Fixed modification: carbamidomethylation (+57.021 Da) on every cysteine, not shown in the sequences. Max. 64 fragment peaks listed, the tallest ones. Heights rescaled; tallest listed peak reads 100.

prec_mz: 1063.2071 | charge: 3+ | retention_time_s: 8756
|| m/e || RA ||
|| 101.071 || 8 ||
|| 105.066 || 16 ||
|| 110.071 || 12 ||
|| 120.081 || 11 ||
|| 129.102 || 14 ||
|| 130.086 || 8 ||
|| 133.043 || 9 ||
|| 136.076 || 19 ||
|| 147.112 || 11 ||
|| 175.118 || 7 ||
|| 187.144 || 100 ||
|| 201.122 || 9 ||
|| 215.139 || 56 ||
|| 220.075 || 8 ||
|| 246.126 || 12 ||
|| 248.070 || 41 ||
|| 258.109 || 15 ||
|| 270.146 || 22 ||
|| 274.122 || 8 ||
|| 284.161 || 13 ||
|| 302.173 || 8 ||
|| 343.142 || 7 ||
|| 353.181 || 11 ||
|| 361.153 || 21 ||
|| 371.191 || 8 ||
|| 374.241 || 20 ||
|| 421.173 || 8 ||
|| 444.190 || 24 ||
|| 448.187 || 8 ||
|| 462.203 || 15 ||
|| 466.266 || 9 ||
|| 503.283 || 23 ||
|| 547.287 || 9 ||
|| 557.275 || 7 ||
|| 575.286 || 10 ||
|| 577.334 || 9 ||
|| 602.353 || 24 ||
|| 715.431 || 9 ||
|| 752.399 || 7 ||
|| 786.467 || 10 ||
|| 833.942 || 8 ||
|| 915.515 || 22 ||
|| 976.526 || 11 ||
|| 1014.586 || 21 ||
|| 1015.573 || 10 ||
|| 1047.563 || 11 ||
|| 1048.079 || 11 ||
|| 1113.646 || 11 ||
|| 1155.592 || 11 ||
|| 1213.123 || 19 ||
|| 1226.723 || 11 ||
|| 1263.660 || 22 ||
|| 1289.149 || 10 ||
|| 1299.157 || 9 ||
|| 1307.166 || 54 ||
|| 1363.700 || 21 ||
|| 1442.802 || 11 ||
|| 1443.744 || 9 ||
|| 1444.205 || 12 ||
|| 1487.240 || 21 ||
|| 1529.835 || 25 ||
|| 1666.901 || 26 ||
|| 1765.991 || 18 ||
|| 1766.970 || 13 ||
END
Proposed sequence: TLSCLSTS(fo)TDAASVVHSTDLVVEAIVENLK, probability 50% or TLSCLSTST(fo)DAASVVHSTDLVVEAIVENLK, probability 30%
Neutral mass: 3186.599 Da
Marked peaks (best match): [(147.112, "y1+"), (374.241, "y3+"), (503.283, "y4+"), (602.353, "y5+"), (715.431, "y6+"), (786.467, "y7+"), (915.515, "y8+"), (1014.586, "y9+"), (1113.646, "y10+"), (1226.723, "y11+"), (1442.802, "y13+"), (1529.835, "y14+"), (1666.901, "y15+"), (833.942, "y15++"), (1765.991, "y16+"), (976.526, "y18++"), (1047.563, "y20++"), (1155.592, "y22++"), (1213.123, "y23++"), (1263.660, "y24++"), (1307.166, "y25++"), (1363.700, "y26++"), (1443.744, "y27++"), (1487.240, "y28++"), (215.139, "b2+"), (302.173, "b3+"), (462.203, "b4+"), (575.286, "b5+"), (129.102, "y1-H2O+"), (130.086, "y1-NH3+"), (284.161, "b3-H2O+"), (444.190, "b4-H2O+"), (557.275, "b5-H2O+"), (187.144, "a2+"), (547.287, "a5+"), (201.122, "int LS"), (220.075, "int SC-CO"), (246.126, "int CL-CO"), (248.070, "int SC"), (258.109, "int DAA"), (274.122, "int CL"), (343.142, "int LSC-H2O"), (361.153, "int LSC"), (448.187, "int SCLS"), (110.071, "H immonium"), (133.043, "C(cam) immonium")]

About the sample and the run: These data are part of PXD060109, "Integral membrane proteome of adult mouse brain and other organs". The specimen is from Mus musculus. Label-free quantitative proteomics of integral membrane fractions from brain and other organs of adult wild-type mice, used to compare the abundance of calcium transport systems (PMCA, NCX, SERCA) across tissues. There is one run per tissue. For digestion, trypsin was used.